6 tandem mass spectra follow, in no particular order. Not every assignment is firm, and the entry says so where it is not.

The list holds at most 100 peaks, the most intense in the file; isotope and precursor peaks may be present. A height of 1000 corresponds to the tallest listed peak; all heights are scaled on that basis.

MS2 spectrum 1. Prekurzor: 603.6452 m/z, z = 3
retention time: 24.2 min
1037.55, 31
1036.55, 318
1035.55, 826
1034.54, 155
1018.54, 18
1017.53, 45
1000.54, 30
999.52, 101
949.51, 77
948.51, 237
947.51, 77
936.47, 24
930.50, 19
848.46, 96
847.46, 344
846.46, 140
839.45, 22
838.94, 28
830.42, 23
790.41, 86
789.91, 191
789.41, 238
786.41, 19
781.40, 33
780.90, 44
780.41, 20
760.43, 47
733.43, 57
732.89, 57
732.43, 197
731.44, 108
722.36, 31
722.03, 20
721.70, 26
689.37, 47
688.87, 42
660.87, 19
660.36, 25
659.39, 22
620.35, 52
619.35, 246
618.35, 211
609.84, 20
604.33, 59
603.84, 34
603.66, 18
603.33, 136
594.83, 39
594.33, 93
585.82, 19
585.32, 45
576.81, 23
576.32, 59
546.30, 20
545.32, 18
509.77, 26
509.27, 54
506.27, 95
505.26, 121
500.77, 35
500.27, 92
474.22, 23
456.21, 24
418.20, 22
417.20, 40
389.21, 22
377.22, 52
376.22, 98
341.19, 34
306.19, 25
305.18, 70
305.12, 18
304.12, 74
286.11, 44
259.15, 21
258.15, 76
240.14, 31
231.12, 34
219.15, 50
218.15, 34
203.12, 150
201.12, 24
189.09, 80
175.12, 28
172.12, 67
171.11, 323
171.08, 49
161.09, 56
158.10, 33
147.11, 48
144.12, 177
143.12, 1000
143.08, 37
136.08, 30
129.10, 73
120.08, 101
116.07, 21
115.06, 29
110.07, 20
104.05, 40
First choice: MVNSGTEATMSALRLAR picked at isotope +1 - moderate, 80%
Observed mass: 1807.914 Da (M+1 peak)
Peaks accounted for:
m/z 104.05: M immonium
m/z 175.12: y1
m/z 203.12: a2
m/z 231.12: b2
m/z 545.32: y10^2
m/z 609.84: y11^2
m/z 660.36: y12^2
m/z 660.87: y12^2 13C
m/z 688.87: y13^2
m/z 689.37: y13^2 13C
m/z 780.41: y15-H2O^2
m/z 780.90: y15-NH3^2
m/z 781.40: y15-NH3^2 13C
m/z 789.41: y15^2
m/z 789.91: y15^2 13C
m/z 790.41: y15^2 13C2
m/z 830.42: y16-NH3^2
m/z 838.94: y16^2
m/z 839.45: y16^2 13C

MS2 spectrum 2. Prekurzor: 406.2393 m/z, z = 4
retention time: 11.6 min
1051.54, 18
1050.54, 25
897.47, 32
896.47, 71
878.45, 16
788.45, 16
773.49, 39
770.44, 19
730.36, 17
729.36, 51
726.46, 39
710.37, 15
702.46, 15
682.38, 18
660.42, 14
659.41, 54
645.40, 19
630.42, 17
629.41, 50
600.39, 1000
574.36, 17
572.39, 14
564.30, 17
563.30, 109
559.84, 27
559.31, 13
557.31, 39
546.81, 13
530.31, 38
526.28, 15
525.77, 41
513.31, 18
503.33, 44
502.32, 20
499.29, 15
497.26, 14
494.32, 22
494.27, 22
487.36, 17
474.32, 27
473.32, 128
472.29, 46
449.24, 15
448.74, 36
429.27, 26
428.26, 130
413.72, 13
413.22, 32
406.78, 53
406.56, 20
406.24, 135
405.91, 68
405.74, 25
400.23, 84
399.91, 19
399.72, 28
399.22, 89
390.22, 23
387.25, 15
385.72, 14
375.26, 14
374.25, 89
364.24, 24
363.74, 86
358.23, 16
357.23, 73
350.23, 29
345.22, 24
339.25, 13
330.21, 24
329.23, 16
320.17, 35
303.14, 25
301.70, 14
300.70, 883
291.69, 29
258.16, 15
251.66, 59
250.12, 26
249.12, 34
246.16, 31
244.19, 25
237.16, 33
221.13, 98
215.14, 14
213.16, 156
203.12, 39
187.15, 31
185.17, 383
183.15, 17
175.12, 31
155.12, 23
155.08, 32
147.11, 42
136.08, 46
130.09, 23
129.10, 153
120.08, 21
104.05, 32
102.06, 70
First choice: YRPIES[-18.0106]PAPGVVARK - weak, 50%; YRPIE[-18.0106]SPAPGVVARK - weak, 40%
Positional isomers that this scan does not fully resolve.
Observed mass: 1620.928 Da
Peaks accounted for, taking the likeliest candidate:
m/z 102.06: E immonium
m/z 129.10: y1-H2O
m/z 130.09: y1-NH3
m/z 136.08: Y immonium
m/z 147.11: y1
m/z 237.16: y4^2
m/z 303.14: b2-NH3
m/z 320.17: b2
m/z 357.23: y3-NH3
m/z 358.23: y3-NH3 13C
m/z 363.74: y7^2
m/z 374.25: y3
m/z 399.22: b3-H2O
m/z 406.24: p^4
m/z 413.22: b7^2
m/z 413.72: b7^2 13C
m/z 448.74: b8^2
m/z 449.24: b8^2 13C
m/z 473.32: y4
m/z 474.32: y4 13C
m/z 497.26: b9^2
m/z 502.32: a4
m/z 525.77: b10^2
m/z 526.28: b10^2 13C
m/z 530.31: b4
m/z 546.81: y11^2
m/z 572.39: y5
m/z 629.41: y6
m/z 630.42: y6 13C
m/z 710.37: b6-H2O
m/z 726.46: y7
m/z 878.45: b8-H2O
m/z 896.47: b8
m/z 897.47: b8 13C
m/z 1050.54: b10
m/z 1051.54: b10 13C

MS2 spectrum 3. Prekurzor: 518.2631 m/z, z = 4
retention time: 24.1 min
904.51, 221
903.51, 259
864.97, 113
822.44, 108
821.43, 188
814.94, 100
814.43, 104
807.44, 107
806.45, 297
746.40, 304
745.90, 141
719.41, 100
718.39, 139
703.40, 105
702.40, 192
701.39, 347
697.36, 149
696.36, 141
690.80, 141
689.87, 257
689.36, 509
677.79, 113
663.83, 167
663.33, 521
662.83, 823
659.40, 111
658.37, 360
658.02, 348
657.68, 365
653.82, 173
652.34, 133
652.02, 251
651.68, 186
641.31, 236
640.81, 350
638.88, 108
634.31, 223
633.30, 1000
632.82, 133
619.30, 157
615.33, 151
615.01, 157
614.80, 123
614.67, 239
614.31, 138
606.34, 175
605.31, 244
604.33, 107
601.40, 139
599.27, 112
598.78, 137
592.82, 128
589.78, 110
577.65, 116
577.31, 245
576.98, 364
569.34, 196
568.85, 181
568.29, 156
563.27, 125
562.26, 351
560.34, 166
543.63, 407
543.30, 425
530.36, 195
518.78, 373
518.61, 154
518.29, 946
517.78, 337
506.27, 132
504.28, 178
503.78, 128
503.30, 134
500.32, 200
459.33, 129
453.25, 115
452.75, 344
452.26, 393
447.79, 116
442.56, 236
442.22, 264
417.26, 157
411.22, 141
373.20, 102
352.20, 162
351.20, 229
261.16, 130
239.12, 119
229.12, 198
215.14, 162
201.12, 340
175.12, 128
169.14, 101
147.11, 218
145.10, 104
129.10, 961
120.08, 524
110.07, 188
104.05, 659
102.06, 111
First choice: RFEEALPTDAETAAAALKK + a calcium ion in place of two protons (+37.947 Da) (site open) - weak, 40%
Observed mass: 2069.023 Da
Peaks accounted for:
m/z 102.06: E immonium
m/z 120.08: F immonium
m/z 129.10: y1-H2O
m/z 147.11: y1
m/z 442.22: y13^3
m/z 442.56: y13^3 13C
m/z 459.33: y4
m/z 530.36: y5
m/z 562.26: b4
m/z 563.27: b4 13C
m/z 601.40: y6
m/z 614.31: y12^2
m/z 633.30: b5
m/z 634.31: b5 13C
m/z 653.82: y13-H2O^2
m/z 662.83: y13^2
m/z 663.33: y13^2 13C
m/z 663.83: y13^2 13C2
m/z 690.80: b12-H2O^2
m/z 718.39: a6
m/z 746.40: b6

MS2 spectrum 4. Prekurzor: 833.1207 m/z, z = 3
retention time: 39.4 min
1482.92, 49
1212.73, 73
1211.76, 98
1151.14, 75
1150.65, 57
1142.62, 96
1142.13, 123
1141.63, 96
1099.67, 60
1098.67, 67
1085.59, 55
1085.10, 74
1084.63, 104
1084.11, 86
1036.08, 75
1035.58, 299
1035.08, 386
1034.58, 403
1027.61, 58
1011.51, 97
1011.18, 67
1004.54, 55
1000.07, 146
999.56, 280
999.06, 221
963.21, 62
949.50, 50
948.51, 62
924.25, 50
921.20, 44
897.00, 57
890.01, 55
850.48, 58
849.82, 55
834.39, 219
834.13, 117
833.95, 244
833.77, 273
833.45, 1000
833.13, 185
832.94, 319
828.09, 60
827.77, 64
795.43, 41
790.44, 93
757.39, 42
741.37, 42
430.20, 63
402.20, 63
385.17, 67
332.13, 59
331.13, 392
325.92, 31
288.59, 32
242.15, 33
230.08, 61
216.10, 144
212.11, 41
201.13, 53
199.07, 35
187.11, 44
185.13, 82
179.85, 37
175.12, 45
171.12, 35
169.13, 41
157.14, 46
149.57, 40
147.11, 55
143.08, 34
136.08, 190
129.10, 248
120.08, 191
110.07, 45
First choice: TNDVAGDGT[-18.0106]TTATVLAQAIIREGLK - very weak, 10%; TNDVAGDGTTT[-18.0106]ATVLAQAIIREGLK - very weak, 10%; TNDVAGDGTT[-18.0106]TATVLAQAIIREGLK - very weak, 10%; TNDVAGD[-18.0106]GTTTATVLAQAIIREGLK - very weak, 5%
Positional isomers that this scan does not fully resolve.
Observed mass: 2496.340 Da
Peaks accounted for, taking the likeliest candidate:
m/z 129.10: y1-H2O
m/z 147.11: y1
m/z 157.14: int(LA-CO)
m/z 171.12: int(VA)
m/z 185.13: int(LA)
m/z 199.07: b2-NH3
m/z 201.13: int(TV)
m/z 216.10: b2
m/z 230.08: int(ND)
m/z 331.13: b3
m/z 332.13: b3 13C
m/z 402.20: a4
m/z 430.20: b4
m/z 999.06: y20^2
m/z 999.56: y20^2 13C
m/z 1000.07: y20^2 13C2
m/z 1034.58: y21^2
m/z 1035.08: y21^2 13C
m/z 1035.58: y21^2 13C2
m/z 1036.08: y21^2 13C3
m/z 1084.11: y22^2
m/z 1098.67: y10
m/z 1099.67: y10 13C
m/z 1141.63: y23^2
m/z 1142.13: y23^2 13C
m/z 1211.76: y11
m/z 1482.92: y14

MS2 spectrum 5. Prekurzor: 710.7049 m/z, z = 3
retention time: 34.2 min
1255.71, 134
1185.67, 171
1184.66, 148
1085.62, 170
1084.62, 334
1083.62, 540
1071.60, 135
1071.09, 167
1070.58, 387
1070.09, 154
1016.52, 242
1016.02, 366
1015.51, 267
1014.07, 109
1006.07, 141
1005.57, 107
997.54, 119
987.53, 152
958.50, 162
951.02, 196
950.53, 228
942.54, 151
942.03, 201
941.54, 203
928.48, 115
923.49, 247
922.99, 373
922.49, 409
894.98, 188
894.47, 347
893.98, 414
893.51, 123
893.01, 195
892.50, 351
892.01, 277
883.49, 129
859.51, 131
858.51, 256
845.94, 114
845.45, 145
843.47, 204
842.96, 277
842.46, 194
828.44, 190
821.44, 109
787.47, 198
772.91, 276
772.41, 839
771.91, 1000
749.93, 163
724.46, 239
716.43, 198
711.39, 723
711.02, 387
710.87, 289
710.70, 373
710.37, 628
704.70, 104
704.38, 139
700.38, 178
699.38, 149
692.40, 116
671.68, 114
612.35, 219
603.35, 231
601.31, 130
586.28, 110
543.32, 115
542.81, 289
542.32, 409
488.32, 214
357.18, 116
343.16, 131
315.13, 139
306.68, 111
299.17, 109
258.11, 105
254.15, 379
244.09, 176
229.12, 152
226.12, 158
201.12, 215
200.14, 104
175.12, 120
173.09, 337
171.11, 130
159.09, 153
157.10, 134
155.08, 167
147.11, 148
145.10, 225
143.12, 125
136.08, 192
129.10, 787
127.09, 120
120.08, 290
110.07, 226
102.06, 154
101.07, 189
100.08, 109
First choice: VGEGPFPTELLEETGERIR picked at isotope +1 - strong, 90%
Chemical formula: C93H149N25O32; Theoretical neutral mass: 2128.0800 Da; Explained intensity: 31%; Observed mass: 2129.093 Da (M+1 peak)
Peaks accounted for:
m/z 102.06: E immonium
m/z 120.08: F immonium
m/z 129.10: a2
m/z 157.10: b2
m/z 175.12: y1
m/z 244.09: int(GEG)
m/z 343.16: b4
m/z 704.70: p-NH3^3
m/z 710.37: p^3
m/z 710.70: p^3 13C
m/z 771.91: y13^2
m/z 772.41: y13^2 13C
m/z 772.91: y13^2 13C2
m/z 842.46: y7-H2O
m/z 843.47: y7-H2O 13C
m/z 845.45: y14^2
m/z 845.94: y14^2 13C
m/z 893.98: y15^2
m/z 922.49: y16^2
m/z 922.99: y16^2 13C
m/z 923.49: y16^2 13C2

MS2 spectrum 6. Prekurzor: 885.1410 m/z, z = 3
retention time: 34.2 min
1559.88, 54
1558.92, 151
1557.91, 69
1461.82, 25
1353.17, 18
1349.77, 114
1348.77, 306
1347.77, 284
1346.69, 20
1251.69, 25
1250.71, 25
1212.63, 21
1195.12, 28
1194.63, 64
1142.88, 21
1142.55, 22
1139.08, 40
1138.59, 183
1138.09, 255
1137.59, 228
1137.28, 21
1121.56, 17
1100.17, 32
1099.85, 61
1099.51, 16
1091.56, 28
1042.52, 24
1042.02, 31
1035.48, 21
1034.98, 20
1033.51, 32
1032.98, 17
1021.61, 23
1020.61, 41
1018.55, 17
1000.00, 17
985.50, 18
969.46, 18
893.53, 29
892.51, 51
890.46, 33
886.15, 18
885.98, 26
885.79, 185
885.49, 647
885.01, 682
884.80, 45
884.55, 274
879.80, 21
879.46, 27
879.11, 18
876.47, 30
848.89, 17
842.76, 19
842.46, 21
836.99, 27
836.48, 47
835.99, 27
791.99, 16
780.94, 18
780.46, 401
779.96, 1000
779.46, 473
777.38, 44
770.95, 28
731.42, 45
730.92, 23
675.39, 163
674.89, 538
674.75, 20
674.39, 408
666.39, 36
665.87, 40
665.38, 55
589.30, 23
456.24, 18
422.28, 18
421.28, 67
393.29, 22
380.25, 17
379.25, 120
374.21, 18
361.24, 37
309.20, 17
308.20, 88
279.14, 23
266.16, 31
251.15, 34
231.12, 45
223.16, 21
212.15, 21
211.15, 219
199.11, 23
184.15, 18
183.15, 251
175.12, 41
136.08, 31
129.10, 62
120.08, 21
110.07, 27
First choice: KHIPIYLTEDMVGHKLGEFAPTR picked at isotope +1 - weak, 60%
Observed mass: 2652.401 Da (M+1 peak)
Peaks accounted for:
m/z 110.07: H immonium
m/z 120.08: F immonium
m/z 136.08: Y immonium
m/z 175.12: y1
m/z 266.16: b2
m/z 361.24: b3-H2O
m/z 379.25: b3
m/z 380.25: b3 13C
m/z 777.38: y7
m/z 879.11: p-NH3^3
m/z 884.80: p^3
m/z 890.46: y8
m/z 1018.55: y9
m/z 1137.59: y20^2
m/z 1138.09: y20^2 13C
m/z 1138.59: y20^2 13C2
m/z 1194.63: y11-H2O
m/z 1212.63: y11

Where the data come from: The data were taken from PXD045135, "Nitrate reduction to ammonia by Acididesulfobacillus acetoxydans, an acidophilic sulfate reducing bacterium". The sample analysed here came from Acididesulfobacillus acetoxydans. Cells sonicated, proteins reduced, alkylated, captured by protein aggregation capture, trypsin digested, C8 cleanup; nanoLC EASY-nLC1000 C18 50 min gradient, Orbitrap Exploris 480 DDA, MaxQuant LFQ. Enzyme used for proteolysis: trypsin. MS2 spectra: HCD, acquired on Orbitrap Exploris 480.